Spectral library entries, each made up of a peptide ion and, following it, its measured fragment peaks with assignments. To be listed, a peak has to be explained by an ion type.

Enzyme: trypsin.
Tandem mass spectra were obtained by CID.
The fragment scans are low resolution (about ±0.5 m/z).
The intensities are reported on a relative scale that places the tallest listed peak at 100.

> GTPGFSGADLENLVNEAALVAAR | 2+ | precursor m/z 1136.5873
416.41 3 y(4)
529.37 4 y(5)
600.40 4 y(6)
671.44 5 y(7)
800.47 3 y(8)
885.31 3 b(10)-18
914.55 16 y(9)
915.56 5 y(9)+i
1013.59 9 y(10)
1014.65 4 y(10)+i
1057.86 100 y(21)(2+)
1240.77 11 y(12)
1340.72 4 b(14)-18
1358.79 2 b(14)
1369.80 9 y(13)
1370.75 5 y(13)+i
1482.84 6 y(14)
1483.82 5 y(14)+i
1597.91 7 y(15)
1598.95 4 y(15)+i
1812.95 3 y(18)
1813.99 4 y(18)+i
1939.02 2 b(20)-17
1940.01 3 b(20)-17+i
Probability: 0.99

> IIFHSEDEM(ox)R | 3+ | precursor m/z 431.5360
199.19 7 a(2)
227.22 4 b(2)
460.44 3 y(7)(2+)
524.92 14 y(8)-18(2+)
533.89 100 y(8)(2+)
590.45 31 y(9)(2+)
782.36 4 y(6)
783.33 1 y(6)+i
Probability: 0.99

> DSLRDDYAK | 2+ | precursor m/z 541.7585
218.14 9 y(2)
381.26 64 y(3)
382.24 9 y(3)+i
587.22 58 b(5)
588.24 13 b(5)+i
611.21 8 y(5)
684.36 5 b(6)-18
685.28 6 b(6)-17
702.30 100 b(6)
703.28 29 b(6)+i
750.35 10 y(6)-17
865.34 31 b(7)
866.34 10 b(7)+i
908.38 9 a(8)
918.37 4 b(8)-18
919.44 6 b(8)-17
936.38 68 b(8)
937.40 33 b(8)+i
Probability: 0.99

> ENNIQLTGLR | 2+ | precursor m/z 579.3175
175.13 4 y(1)
340.23 16 b(3)-18
345.29 25 y(3)
358.21 5 b(3)
443.25 4 a(4)
446.31 42 y(4)
447.31 5 y(4)+i
453.34 32 b(4)-18
454.32 8 b(4)-18+i
669.39 6 y(6)-18
687.41 100 y(6)
688.37 18 y(6)+i
694.31 70 b(6)-18
712.43 3 b(6)
800.50 12 y(7)
914.56 8 y(8)
Probability: 0.99

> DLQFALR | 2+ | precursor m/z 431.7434
175.11 9 y(1)
201.10 28 a(2)
229.10 21 b(2)
288.26 9 y(2)
339.20 13 b(3)-18
357.25 7 b(3)
359.32 16 y(3)
504.19 10 b(4)
505.24 2 b(4)+i
506.29 100 y(4)
507.29 13 y(4)+i
575.25 7 b(5)
617.30 9 y(5)-17
618.31 1 y(5)-17+i
634.37 72 y(5)
635.35 7 y(5)+i
688.31 6 b(6)
689.43 1 b(6)+i
Probability: 0.99